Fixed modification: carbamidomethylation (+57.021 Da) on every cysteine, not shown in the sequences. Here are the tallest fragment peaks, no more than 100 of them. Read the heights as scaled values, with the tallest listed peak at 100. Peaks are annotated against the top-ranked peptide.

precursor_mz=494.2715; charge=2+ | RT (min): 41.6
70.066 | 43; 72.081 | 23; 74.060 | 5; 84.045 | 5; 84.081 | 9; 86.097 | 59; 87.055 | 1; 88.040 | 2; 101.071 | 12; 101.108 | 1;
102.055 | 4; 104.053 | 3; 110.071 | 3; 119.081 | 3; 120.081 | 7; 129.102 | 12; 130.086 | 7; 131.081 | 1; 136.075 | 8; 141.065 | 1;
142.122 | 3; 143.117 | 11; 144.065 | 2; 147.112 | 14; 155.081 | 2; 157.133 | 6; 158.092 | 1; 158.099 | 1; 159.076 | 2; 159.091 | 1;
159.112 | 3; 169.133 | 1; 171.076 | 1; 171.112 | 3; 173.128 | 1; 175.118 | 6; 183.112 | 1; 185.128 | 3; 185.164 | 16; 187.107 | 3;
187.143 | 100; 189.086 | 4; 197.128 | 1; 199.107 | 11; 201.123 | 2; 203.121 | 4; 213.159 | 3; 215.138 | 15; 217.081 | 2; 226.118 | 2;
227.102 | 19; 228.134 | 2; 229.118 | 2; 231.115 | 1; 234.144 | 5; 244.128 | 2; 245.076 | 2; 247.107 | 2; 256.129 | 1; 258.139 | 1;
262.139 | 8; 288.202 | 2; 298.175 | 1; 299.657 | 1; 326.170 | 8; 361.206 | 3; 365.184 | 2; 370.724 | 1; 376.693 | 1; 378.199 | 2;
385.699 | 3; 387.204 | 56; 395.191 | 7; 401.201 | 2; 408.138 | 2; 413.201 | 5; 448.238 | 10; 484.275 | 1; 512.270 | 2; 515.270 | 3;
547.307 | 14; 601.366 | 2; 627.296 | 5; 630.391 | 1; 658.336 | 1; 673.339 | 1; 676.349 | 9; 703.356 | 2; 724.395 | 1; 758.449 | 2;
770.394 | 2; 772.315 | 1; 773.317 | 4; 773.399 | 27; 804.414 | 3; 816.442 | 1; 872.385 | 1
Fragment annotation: 147.112 = y1; 262.139 = y2; 361.206 = y3; 448.238 = y4; 547.307 = y5; 676.349 = y6; 773.399 = y7; 387.204 = y7++; 215.138 = b2; 129.102 = y1-H2O; 130.086 = y1-NH3; 244.128 = y2-H2O; 658.336 = y6-H2O; 378.199 = y7-H2O++; 197.128 = b2-H2O; 74.060 = a1; 187.143 = a2; 159.112 = int(VS-CO); 187.107 = int(VS); 199.107 = int(PE-CO); 201.123 = int(EV-CO); 227.102 = int(PE); 229.118 = int(EV); 326.170 = int(PEV); 401.201 = int(VSVD); 413.201 = int(PEVS); 512.270 = int(PEVSV); 627.296 = int(PEVSVD); 70.066 = imm. P; 72.081 = imm. V; 84.045 = imm. E-H2O; 84.081 = imm. K-NH3; 86.097 = imm. L/I; 88.040 = imm. D; 101.108 = imm. K; 102.055 = imm. E
First choice: TIPEVSVDK
Probability: 99%
Calculated mass: 986.5284 Da
Error: +0.0 ppm
Backbone bonds with an ion: 7 of 8
From protein: Desmoplakin b (LOC115591463, A0A671W225)
Position in protein: 3677-3685

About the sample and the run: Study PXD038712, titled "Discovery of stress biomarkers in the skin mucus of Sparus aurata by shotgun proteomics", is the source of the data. Species: Sparus aurata. Proteins were subjected to digestion with trypsin. The spectra were recorded on Q Exactive.